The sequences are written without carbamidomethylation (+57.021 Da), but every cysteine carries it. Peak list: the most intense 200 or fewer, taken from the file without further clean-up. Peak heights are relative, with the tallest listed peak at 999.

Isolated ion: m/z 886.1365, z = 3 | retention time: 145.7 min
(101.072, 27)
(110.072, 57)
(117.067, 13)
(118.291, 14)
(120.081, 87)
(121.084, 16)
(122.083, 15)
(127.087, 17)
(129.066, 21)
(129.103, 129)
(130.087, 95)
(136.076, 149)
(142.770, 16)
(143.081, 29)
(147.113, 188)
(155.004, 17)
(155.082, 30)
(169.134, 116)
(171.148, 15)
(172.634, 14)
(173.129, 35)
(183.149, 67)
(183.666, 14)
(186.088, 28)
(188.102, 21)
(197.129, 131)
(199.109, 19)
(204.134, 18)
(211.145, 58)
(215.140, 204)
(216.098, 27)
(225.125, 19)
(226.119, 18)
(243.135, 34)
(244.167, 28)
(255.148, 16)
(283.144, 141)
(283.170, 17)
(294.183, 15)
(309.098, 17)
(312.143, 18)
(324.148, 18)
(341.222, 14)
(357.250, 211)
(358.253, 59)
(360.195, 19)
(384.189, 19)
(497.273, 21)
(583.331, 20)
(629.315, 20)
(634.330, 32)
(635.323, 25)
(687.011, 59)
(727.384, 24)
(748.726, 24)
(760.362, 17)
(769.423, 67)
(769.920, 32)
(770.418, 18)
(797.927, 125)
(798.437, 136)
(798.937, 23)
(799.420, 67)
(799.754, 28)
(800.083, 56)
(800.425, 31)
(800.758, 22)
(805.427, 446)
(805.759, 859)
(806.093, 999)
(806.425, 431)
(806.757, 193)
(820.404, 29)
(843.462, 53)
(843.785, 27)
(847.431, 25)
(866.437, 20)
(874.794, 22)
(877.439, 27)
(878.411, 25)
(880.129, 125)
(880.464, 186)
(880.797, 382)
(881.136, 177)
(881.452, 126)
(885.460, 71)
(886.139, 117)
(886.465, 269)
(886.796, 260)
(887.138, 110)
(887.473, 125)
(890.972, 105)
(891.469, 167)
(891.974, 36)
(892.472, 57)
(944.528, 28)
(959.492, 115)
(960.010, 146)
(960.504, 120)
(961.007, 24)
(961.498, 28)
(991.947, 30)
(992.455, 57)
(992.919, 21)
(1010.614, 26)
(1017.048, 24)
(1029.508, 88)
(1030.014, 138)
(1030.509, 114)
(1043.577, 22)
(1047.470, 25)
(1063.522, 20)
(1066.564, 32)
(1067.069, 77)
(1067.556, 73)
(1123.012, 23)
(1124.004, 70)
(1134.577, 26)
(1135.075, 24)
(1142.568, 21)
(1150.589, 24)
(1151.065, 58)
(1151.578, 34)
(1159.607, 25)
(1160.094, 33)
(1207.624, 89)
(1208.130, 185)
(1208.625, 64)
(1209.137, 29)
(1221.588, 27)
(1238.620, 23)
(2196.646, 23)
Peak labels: y1 147.113, y3 357.250, y10 1010.614, y15^2+ 769.423, y16^2+ 797.927, y17^2+ 890.972, y18^2+ 959.492, y20^2+ 1066.564, y23^2+ 1207.624, y23^3+ 805.427, b2 243.135, b20^2+ 1030.014, b22^2+ 1150.589, y1-H2O 129.103, y1-NH3 130.087, b2-H2O 225.125, a2 215.140, precursor-H2O^3+ 880.129, precursor^3+ 886.139, int(PGQT) 384.189, int(PGQTL) 497.273, int(PGQTLH) 634.330, immonium Q 101.072, immonium H 110.072, y3 13C 358.253, y15^2+ 13C 769.920, y15^2+ 13C2 770.418, y23^3+ 13C 805.759, y23^3+ 13C2 806.093, y23^3+ 13C3 806.425, precursor-H2O^3+ 13C 880.464, precursor-H2O^3+ 13C2 880.797, precursor-H2O^3+ 13C3 881.136, y17^2+ 13C 891.469, y17^2+ 13C2 891.974, y17^2+ 13C3 892.472, b20^2+ 13C 1030.509, y20^2+ 13C 1067.069, y23^2+ 13C 1208.130, y23^2+ 13C2 1208.625, y23^2+ 13C3 1209.137
Suggested sequence: ELPGQTLHWGPEATEAAGRGLQPLK
Conf.: 90%
Theoretical neutral mass: 2655.3769 Da; Share of listed intensity explained: 59%; Cleavages seen: 10 of 24; Observed mass: 2655.388 Da; Residues whose order the peaks leave open: E1-L2, P3-Q5, T6-L7, P11-E15, A16-G20, L21-Q22, P23-L24

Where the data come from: Organism(s): Homo sapiens. Sample conditions: method: Q Exactive, LC-MS/MS. The proteins underwent trypsin digestion. Fragmentation was done with HCD.